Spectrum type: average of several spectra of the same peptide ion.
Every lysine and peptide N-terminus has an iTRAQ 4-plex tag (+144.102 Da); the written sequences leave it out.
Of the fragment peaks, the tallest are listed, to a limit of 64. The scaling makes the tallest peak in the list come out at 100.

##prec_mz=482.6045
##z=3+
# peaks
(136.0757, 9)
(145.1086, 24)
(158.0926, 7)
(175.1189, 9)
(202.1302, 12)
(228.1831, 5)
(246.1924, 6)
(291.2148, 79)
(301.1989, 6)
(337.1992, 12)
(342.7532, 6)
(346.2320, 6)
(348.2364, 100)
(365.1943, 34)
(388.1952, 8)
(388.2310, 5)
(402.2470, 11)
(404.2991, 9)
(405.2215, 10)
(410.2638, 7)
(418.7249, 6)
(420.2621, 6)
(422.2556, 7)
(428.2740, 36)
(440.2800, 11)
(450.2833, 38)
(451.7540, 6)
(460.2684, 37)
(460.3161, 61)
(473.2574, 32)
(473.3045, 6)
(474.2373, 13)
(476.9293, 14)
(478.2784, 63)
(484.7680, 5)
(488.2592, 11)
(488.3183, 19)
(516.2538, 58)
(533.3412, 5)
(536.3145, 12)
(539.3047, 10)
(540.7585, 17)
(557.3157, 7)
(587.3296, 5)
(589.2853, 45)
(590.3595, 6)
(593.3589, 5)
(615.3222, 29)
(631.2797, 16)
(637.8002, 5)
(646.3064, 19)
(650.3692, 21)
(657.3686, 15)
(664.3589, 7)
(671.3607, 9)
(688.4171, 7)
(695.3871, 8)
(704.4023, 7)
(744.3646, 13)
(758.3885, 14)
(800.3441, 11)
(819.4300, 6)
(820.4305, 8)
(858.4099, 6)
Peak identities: y1 at 291.2148, y2 at 428.2740, y3 at 557.3157, y4 at 671.3607, y5 at 758.3885, y7++ at 484.7680, b1 at 202.1302, b2 at 365.1943, b3 at 478.2784, b5 at 688.4171, y2-H2O at 410.2638, y3-H2O at 539.3047, b3-H2O at 460.2684, a2 at 337.1992, a3 at 450.2833, precursor-NH3+++ at 476.9293, imm(Y) at 136.0757, tag ion at 145.1086
Likeliest peptide: GYIPLSNEHK
Probability: 0.99
Calculated mass: 1444.7918 Da; Intensity explained: 38%

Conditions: The sample was taken from Plasmodium falciparum. MS/MS fragmentation: HCD.